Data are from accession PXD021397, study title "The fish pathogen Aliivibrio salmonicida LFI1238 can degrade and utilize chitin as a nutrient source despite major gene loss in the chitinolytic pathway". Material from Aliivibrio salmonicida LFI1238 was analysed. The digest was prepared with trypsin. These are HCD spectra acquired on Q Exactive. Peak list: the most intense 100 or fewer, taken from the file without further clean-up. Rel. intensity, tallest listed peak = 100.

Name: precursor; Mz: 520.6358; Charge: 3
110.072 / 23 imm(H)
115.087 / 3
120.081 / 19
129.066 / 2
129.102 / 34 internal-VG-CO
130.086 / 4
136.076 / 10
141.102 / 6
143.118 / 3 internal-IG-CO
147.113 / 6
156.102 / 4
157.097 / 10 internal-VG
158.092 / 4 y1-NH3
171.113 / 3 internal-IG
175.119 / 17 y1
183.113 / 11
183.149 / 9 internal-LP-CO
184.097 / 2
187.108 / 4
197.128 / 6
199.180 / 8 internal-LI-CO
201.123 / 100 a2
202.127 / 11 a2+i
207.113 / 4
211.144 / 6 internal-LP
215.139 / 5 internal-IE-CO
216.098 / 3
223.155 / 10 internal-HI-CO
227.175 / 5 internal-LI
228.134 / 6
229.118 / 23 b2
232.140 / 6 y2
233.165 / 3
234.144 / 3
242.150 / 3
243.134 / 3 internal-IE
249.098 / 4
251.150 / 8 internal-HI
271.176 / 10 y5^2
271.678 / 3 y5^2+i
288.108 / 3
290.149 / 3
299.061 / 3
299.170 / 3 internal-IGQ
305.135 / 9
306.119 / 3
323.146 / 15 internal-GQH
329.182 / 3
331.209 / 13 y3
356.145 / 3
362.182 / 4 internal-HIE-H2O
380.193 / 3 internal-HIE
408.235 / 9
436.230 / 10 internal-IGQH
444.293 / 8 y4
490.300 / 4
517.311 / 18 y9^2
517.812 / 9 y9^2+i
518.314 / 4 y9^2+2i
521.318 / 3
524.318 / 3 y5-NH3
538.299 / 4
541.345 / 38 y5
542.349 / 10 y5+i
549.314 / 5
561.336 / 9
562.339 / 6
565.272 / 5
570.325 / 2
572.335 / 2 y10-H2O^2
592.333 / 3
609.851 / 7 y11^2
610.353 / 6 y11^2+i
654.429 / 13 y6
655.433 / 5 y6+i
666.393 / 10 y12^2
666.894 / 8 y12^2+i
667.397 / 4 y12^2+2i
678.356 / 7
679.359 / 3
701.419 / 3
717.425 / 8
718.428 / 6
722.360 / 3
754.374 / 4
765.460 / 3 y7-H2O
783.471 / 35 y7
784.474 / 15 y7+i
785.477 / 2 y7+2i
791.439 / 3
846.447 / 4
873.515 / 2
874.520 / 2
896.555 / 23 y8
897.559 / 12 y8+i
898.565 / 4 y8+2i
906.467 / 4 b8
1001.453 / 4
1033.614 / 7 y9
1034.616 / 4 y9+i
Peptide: DLIGQHIELPIVGR [99%]
Formula: C70H118N20O20; Monoisotopic mass: 1558.8831 Da; Matched intensity: 73%; Cleavages seen: 11 of 13; Protein match: Valine--tRNA ligase (valS, B6EMT0); Order taken from the database: D1-L2, G4-Q5